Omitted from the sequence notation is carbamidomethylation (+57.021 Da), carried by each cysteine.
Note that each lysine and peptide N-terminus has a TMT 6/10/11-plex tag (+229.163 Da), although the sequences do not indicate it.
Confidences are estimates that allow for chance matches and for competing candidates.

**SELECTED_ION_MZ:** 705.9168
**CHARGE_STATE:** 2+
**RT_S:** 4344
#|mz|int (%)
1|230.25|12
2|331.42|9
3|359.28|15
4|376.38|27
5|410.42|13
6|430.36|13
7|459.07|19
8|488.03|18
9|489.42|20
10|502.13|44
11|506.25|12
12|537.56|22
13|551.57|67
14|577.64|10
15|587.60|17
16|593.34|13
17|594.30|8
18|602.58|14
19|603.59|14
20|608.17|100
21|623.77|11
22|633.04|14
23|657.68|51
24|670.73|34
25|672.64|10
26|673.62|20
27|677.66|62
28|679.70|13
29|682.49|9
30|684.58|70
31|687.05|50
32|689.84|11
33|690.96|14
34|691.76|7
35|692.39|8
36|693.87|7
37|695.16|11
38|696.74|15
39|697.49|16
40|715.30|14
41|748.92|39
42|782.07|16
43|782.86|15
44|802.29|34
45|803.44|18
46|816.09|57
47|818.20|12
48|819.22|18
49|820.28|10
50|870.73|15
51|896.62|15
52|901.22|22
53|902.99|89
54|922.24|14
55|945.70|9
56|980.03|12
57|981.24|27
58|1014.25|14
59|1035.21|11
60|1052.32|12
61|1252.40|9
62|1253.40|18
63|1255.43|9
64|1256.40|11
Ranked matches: {"EAYDTLIK": "90%"}
Elemental formula: C59[13C]8H109N11[15N]2O19; Calculated monoisotopic mass: 1409.8172 Da; Precursor error: +1.3 ppm; Explained intensity: 8%; Bond coverage: 6 of 7; Organism: Homo sapiens; Measured neutral mass: 1409.819 Da; Order not fixed by the main ion series: D4-T5
Fragment ions: 376.38: y(1), 489.42: y(2), 602.58: y(3), 359.28: b(1), 430.36: b(2), 593.34: b(3), 331.42: a(1)

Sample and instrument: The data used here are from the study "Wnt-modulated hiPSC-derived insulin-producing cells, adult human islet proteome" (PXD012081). Species: Homo sapiens. Sample details: run type: fraction series; material: hiPSC-derived pancreatic endocrine cells and adult pancreatic islets (mixed in TMT pool); extract: basic pH reversed-phase peptide fraction. Proteins were cut into peptides with trypsin. Fragmentation by CID; spectra measured on Orbitrap Fusion. The fragment scans are low resolution (about ±0.5 m/z).